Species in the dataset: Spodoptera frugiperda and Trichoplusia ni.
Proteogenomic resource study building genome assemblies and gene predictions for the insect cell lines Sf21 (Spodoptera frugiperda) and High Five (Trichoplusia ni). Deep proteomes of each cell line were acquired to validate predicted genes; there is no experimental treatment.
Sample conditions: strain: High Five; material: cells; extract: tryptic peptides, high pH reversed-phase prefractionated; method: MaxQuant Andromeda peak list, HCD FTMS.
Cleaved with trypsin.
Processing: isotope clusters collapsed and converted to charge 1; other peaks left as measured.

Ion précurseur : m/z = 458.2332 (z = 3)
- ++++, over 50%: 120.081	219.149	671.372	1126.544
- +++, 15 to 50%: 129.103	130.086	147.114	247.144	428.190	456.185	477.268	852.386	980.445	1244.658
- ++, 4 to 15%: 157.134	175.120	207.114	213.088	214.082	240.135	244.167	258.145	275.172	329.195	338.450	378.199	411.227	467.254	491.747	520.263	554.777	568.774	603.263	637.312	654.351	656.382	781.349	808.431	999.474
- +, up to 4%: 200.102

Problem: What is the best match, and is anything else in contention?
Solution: {"VFSGSSHPDLAQK": "99%"}

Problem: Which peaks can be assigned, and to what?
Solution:
147.11 y1
275.17 y2
671.37 y6
808.43 y7
491.75 y9++
520.26 y10++
1126.54 y11
637.31 y12++
247.14 b2
129.10 y1-H2O
130.09 y1-NH3
258.15 y2-NH3
654.35 y6-NH3
554.78 y11-H2O++
219.15 a2
200.10 internal-AQ
213.09 internal-PD
120.08 Imm-F

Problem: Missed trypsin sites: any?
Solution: Missed cleavages: none.

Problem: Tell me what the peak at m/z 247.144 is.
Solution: What appears at m/z 247.144 is b2, namely the first 2 residues (VF), charge 1+.

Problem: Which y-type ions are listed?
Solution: y1, y2, y6, y7, y9, y10, y11 and y12.

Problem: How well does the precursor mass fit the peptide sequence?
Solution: The error is -0.4 ppm, given a calculated m/z of 458.2334.